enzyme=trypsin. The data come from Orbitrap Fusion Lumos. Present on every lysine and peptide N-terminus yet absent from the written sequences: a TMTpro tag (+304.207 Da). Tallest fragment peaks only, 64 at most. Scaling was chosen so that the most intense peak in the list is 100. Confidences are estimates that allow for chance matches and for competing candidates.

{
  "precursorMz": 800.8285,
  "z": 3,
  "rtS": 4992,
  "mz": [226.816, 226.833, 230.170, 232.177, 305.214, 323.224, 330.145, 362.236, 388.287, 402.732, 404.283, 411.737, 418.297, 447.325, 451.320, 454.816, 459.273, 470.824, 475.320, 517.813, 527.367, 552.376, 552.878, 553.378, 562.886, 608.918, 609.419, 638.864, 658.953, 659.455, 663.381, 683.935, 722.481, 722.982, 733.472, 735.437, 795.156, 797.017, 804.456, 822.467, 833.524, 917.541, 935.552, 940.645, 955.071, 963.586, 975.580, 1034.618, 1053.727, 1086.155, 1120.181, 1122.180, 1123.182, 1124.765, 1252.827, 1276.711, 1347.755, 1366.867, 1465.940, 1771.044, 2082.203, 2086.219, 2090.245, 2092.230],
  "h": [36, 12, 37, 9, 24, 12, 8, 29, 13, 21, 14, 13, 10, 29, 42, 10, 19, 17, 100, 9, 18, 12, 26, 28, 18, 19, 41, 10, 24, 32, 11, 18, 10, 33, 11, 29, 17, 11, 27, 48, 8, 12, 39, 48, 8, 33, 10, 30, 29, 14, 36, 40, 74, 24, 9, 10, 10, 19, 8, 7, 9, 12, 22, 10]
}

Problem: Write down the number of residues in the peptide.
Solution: A total of 14 residues.

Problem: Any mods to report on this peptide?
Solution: The answer is no.

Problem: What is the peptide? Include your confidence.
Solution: {"GLPYSIVNQALGKK": "firm, 99%"}

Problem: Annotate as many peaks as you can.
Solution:
b2: 475.320
y3: 940.645
b5: 822.467
y1: 451.320
b6: 935.552
y12^2+: 963.586
b7: 1034.618
b1: 362.236
b4: 735.437
y4: 1053.727
a2: 447.325
b5-H2O: 804.456
whole tag: 305.214
y5: 1124.765
y7: 1366.867
y7^2+: 683.935
y4^2+: 527.367
y5^2+: 562.886
y3^2+: 470.824
precursor-NH3^3+: 795.156
b6-H2O: 917.541
y8^2+: 733.472
b10: 1347.755
b9: 1276.711
b13^2+: 975.580
y6: 1252.827
y12-NH3^2+: 955.071
y10^2+: 833.524
y8: 1465.940

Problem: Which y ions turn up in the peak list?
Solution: y1, y3, y4, y5, y6, y7, y8, y10 and y12.

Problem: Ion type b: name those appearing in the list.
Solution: b1, b2, b4, b5, b6, b7, b9, b10 and b13.